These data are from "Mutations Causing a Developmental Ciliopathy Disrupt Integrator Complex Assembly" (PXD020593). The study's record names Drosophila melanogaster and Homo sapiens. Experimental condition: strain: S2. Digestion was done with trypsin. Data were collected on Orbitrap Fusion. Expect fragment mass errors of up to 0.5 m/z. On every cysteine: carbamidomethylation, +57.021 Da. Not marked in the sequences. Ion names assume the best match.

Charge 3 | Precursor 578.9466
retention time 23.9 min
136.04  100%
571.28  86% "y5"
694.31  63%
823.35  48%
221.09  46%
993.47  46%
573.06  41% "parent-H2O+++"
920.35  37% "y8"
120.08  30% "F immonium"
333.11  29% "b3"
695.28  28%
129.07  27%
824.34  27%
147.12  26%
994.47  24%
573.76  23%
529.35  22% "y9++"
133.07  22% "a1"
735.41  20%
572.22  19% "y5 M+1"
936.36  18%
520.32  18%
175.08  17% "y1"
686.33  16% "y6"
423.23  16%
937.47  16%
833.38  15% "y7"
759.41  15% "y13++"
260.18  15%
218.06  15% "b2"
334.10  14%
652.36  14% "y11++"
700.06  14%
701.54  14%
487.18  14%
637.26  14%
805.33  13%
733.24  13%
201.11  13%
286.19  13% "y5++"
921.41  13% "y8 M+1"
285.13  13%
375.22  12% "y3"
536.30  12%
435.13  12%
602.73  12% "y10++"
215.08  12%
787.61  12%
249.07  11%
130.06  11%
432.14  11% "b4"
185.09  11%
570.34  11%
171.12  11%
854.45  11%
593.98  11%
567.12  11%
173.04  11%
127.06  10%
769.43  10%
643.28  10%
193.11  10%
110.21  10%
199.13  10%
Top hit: CGDVVFHSFDPVTVR, probability 99%
Mods: only the fixed ones
Monoisotopic mass: 1733.8195 Da
Precursor mass error: -0.9 ppm
Share of listed intensity explained: 33%
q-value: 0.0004